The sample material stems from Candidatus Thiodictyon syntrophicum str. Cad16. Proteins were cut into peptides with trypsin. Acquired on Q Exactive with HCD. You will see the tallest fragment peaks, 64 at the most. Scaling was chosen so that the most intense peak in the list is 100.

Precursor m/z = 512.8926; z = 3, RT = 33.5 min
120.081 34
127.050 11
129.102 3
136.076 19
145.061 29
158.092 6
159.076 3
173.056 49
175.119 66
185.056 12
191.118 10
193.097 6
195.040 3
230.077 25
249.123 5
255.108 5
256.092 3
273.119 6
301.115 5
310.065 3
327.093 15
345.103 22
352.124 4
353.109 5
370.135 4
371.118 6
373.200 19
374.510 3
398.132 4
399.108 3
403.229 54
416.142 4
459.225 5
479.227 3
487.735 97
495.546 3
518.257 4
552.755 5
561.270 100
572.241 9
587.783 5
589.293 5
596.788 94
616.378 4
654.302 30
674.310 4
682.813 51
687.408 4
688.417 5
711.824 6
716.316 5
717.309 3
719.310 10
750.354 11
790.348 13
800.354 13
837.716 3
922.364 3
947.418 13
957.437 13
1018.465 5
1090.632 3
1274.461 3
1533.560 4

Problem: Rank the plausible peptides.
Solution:
  DGGDAFGGDRADIDR: high

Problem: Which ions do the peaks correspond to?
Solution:
561.270 y10(2+)
487.735 y9(2+)
596.788 y11(2+)
175.119 y1
403.229 y3
682.813 y13(2+)
173.056 b2
120.081 F immonium
654.302 y12(2+)
145.061 a2
230.077 b3
345.103 b4
373.200 y6(2+)
327.093 b4-H2O
957.437 y9-NH3
158.092 y1-NH3
273.119 y2-NH3
589.293 y5
301.115 internal-GGDA
459.225 y8(2+)
552.755 y10-NH3(2+)
587.783 y11-H2O(2+)
416.142 b5
518.257 y4
398.132 b5-H2O
479.227 y9-NH3(2+)

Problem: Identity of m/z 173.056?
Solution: For m/z 173.056, the assignment is b2: the first 2 residues (DG), charge 1+.

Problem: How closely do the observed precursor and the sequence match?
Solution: Since the calculated m/z is 512.8940, the error works out to -2.7 ppm.

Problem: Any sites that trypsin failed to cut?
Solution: 1 (after R10).